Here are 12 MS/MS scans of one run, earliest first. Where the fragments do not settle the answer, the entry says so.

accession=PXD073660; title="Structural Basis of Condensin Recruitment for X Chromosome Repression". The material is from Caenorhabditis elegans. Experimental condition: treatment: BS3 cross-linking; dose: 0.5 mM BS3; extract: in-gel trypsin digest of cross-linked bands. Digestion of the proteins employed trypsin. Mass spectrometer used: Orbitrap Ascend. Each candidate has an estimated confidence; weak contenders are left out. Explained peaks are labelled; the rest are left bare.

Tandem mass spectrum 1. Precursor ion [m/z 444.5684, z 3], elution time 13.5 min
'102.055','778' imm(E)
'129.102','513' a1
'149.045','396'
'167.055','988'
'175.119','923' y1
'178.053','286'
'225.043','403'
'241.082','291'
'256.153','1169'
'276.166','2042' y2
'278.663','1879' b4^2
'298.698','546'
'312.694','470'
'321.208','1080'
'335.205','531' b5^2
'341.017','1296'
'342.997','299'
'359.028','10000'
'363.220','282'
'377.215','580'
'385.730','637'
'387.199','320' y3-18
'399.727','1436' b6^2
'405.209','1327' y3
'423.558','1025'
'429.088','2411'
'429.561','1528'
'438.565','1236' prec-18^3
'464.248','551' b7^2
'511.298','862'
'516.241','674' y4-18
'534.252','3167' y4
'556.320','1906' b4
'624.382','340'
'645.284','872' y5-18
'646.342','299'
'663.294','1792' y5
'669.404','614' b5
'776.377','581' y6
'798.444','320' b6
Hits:
1) [+57.0215]-VRKDLEEETR (0.70)
2) something else (0.30)

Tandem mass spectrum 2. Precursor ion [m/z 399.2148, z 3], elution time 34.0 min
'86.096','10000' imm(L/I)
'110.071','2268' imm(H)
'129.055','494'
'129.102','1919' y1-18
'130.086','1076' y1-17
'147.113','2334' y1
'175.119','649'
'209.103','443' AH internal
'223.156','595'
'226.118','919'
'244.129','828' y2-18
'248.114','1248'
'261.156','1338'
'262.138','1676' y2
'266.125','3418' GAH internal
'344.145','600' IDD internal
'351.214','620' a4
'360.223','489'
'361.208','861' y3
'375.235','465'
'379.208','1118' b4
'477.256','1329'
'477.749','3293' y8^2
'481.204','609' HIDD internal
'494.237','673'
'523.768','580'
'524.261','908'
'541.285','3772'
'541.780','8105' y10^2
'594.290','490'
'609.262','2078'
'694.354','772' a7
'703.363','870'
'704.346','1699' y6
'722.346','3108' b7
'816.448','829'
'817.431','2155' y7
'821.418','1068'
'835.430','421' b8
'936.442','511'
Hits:
1) IGAHIDDIVN[+0.9840]K (0.90)

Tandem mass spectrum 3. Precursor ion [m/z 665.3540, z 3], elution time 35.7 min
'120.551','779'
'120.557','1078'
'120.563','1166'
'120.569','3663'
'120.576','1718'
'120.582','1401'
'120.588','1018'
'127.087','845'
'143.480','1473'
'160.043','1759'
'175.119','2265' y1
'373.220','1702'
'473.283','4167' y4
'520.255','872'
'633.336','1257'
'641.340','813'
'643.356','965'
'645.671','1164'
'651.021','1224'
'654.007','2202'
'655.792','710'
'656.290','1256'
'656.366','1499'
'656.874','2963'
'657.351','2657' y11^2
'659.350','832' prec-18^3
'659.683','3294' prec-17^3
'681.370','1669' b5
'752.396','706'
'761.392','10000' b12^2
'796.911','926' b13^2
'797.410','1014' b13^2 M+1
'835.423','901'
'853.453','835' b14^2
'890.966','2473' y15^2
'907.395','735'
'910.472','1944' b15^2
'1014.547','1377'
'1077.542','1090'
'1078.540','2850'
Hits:
1) [+57.0215]-RPQIEAQQRELDALNR (0.30)
2) something else (0.70)

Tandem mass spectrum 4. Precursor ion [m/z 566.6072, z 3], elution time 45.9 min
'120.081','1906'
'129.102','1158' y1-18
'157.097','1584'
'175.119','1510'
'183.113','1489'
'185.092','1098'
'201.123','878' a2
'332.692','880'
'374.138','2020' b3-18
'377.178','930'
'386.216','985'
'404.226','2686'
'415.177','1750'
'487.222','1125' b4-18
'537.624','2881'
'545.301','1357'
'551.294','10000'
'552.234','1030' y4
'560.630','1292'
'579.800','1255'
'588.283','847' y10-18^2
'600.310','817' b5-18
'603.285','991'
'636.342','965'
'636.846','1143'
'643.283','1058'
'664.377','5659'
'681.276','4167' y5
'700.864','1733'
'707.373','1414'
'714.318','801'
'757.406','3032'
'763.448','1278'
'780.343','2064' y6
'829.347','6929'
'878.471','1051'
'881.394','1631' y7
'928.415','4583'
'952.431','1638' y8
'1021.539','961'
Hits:
1) EVM[+31.9898]LLQATVEEM[+15.9949]EK (0.40)
2) something else (0.60)

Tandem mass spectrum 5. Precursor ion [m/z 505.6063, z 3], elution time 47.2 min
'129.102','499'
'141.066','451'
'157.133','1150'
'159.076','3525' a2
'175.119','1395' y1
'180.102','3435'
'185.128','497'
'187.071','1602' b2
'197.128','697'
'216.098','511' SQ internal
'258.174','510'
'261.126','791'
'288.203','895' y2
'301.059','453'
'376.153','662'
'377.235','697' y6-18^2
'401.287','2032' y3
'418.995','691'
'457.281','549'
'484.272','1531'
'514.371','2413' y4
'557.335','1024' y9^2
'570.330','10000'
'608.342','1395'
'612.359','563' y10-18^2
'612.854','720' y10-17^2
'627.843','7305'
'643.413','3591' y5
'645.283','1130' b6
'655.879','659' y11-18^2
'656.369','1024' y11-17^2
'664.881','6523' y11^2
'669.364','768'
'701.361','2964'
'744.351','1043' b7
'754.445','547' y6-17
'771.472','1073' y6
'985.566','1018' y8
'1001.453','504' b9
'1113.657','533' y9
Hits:
1) DASQKDVQELLLR (0.90)

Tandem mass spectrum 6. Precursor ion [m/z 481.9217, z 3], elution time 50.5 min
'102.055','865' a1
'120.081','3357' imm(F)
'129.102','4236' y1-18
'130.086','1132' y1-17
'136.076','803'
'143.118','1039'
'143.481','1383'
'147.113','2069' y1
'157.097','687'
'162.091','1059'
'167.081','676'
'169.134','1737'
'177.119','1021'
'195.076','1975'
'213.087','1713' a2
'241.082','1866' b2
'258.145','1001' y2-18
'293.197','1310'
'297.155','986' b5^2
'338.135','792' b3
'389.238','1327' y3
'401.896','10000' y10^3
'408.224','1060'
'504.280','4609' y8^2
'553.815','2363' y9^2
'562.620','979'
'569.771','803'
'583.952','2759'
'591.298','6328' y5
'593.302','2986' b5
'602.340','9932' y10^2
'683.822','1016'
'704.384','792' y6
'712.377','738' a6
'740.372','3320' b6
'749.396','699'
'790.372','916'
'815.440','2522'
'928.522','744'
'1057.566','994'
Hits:
1) EE[-18.0106]PVRFLSDLEK (0.45)
2) E[-18.0106]EPVRFLSDLEK (0.45)
The site of the modification is ambiguous.

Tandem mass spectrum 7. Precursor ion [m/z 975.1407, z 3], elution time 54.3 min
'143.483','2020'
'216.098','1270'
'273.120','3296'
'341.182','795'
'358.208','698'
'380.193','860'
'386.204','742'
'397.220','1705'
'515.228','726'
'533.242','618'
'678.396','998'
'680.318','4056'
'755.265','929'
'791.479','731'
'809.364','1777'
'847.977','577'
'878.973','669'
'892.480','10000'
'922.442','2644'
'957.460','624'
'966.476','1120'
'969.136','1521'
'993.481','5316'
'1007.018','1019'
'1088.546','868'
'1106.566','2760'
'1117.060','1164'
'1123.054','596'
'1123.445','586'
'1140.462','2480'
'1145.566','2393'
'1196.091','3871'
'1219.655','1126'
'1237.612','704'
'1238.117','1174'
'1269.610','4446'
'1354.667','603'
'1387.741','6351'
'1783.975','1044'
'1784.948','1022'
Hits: unassigned

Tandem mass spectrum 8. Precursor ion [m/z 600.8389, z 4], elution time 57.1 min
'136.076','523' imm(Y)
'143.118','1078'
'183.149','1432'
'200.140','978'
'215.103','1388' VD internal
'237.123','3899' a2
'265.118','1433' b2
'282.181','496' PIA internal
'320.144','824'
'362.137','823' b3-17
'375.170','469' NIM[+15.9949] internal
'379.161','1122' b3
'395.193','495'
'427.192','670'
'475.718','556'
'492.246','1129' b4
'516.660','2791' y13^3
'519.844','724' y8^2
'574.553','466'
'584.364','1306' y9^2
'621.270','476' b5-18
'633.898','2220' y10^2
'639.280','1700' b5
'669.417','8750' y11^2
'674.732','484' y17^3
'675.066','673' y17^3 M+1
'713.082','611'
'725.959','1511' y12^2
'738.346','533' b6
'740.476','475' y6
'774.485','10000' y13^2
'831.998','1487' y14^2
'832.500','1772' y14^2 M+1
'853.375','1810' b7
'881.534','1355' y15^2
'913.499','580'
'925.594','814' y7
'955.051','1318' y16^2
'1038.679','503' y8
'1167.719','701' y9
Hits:
1) TYNIM[+15.9949]VDPIAVEIK[+57.0215]NRPILK (0.90)

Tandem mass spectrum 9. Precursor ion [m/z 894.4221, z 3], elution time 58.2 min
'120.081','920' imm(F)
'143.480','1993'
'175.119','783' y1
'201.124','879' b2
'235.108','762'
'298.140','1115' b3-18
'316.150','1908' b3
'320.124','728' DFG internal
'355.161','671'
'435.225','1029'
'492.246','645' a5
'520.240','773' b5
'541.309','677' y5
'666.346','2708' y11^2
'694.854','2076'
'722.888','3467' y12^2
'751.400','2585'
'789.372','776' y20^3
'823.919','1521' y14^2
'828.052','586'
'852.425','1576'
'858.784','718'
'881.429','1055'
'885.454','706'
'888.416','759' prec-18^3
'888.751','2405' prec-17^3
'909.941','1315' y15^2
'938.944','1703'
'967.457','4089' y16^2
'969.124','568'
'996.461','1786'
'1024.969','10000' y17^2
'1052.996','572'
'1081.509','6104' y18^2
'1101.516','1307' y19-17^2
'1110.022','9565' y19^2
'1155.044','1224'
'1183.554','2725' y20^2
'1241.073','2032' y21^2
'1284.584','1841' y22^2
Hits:
1) LSDFGLDDD[+57.0215]SDLPEFNRFPPATR (0.25)
2) LSDFGLDDDSD[+57.0215]LPEFNRFPPATR (0.15)
3) LSDFGLDD[+57.0215]DSDLPEFNRFPPATR (0.15)
4) LSDFGLDDDSDLPE[+57.0215]FNRFPPATR (0.10)
5) something else (0.35)
The site of the modification is ambiguous.

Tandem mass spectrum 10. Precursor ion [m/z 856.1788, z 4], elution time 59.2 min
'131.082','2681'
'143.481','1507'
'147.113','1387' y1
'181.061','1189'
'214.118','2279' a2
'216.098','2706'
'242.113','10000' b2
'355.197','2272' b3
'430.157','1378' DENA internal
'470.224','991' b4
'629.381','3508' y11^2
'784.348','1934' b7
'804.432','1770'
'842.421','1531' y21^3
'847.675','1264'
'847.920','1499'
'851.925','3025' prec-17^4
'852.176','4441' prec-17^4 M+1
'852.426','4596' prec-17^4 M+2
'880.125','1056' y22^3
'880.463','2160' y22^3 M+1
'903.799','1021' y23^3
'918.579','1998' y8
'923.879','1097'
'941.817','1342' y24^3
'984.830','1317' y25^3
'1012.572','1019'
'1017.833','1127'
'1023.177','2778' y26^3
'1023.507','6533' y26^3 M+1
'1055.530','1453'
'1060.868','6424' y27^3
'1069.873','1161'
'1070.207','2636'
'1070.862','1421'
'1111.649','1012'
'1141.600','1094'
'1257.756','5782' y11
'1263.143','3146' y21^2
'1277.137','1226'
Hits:
1) [+26.0157]-SQLDENAIDEQESYRNM[+15.9949]VPEIGKNLFLVK (0.40)
2) something else (0.60)

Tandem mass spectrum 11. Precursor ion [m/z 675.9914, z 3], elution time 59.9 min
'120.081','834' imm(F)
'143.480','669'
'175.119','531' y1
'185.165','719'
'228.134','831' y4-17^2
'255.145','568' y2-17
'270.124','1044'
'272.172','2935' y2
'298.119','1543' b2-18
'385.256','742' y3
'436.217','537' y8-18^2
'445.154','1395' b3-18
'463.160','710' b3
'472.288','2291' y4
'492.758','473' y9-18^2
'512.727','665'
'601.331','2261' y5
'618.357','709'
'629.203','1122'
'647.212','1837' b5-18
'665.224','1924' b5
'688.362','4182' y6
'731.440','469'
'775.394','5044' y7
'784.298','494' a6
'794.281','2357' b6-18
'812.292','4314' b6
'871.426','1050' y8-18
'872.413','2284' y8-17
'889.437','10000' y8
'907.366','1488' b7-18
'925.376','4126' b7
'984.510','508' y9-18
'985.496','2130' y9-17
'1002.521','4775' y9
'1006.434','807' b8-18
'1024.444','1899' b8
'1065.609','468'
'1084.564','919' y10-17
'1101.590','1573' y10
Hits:
1) [+42.0106]-SWM[+15.9949]SDFIVLNSSESLPR (0.85)
2) something else (0.15)

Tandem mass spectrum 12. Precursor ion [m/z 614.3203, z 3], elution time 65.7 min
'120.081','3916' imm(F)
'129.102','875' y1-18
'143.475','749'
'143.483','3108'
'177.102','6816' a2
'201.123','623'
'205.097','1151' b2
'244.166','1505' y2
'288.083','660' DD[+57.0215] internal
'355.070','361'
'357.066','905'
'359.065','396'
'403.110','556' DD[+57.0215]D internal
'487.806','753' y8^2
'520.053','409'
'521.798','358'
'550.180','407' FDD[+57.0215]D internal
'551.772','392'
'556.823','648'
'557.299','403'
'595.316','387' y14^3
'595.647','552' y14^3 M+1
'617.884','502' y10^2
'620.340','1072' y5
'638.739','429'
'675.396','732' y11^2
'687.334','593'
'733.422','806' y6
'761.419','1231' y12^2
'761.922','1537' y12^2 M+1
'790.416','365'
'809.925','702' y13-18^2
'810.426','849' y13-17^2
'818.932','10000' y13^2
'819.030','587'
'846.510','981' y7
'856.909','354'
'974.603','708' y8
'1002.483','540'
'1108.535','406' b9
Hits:
1) GFDD[+57.0215]DFIKLLTQFPK (0.65)
2) GFDDD[+57.0215]FIKLLTQFPK (0.05)
3) something else (0.30)
The site of the modification is ambiguous.